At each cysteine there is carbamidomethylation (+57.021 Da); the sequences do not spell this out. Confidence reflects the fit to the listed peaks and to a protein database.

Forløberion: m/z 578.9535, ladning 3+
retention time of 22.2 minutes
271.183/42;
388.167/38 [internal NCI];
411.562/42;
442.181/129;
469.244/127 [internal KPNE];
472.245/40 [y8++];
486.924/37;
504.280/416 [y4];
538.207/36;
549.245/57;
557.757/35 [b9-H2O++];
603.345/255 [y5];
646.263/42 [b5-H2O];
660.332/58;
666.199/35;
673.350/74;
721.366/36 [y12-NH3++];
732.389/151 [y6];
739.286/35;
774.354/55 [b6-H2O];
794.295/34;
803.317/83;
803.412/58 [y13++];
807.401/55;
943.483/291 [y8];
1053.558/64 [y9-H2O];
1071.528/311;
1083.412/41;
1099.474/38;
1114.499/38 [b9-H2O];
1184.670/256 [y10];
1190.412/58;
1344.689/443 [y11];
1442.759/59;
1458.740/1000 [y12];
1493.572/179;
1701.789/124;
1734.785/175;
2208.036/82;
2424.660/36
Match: EFNCIKPNEVSELR [near certain]
Mass error: -1.2 ppm
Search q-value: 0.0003
Order taken from the database: I5-K6, P7-N8, S11-R14

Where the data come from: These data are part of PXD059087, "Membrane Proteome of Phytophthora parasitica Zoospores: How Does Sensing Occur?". Species sampled: Phytophthora nicotianae. Recorded for this sample: material: zoospore flagella membrane fraction; time: zoospore stage; medium: V8 liquid medium, then 2% water agar for 7 days, zoospores released in water; extract: membrane-enriched (Mem-PER), SDS-PAGE gel band in-gel tryptic digest. Digestion of the proteins employed trypsin. Instrument = timsTOF Pro.